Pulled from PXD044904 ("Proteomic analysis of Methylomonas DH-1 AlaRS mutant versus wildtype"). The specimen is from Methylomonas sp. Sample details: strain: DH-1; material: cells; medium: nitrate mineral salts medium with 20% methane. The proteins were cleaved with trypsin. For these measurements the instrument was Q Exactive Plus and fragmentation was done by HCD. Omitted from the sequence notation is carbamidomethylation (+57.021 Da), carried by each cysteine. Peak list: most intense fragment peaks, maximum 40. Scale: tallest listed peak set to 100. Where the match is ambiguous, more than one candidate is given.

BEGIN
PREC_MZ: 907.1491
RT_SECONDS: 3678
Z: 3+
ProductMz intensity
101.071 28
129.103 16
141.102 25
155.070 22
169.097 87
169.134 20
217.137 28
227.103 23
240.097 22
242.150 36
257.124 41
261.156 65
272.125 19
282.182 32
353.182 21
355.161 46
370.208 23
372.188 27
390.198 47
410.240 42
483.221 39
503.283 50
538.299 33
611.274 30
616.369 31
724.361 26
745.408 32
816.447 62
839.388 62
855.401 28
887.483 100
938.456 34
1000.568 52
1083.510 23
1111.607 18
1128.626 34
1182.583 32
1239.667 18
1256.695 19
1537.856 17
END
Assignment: IMPEQQGAIDVPAIQQLAAEILEGGK (prob. 0.99)
Elemental formula: C119H199N31O39S
Calculated mass: 2718.4262 Da
Error: -0.3 ppm
Explained intensity: 83%
Bond coverage: 13 of 25
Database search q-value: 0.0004
From protein: DNA repair protein (A1507_07985, A0A177NMQ8)
Position in protein: 851-876
Measured neutral mass: 2718.425 Da
Order not shown by the fragments: I1-A8, I9-D10, P12-I14, G24-K26
Peak labels: 101.07 Imm-Q, 129.10 y1-H2O, 141.10 internal PA-CO, 169.10 internal PA, 217.14 a2, 227.10 internal PE, 242.15 internal IQ, 257.12 internal QQ, 261.16 y3, 272.13 internal AAE, 282.18 internal PAI, 355.16 internal PEQ, 370.21 internal IQQ, 372.19 y4-H2O, 390.20 y4, 410.24 internal PAIQ, 483.22 internal PEQQ, 503.28 y5, 538.30 internal PAIQQ, 616.37 y6, 745.41 y7, 816.45 y8, 855.40 b8, 887.48 y9, 1000.57 y10, 1083.51 b10, 1111.61 y11-NH3, 1128.63 y11, 1182.58 b11, 1239.67 y12-NH3, 1256.70 y12, 1537.86 y15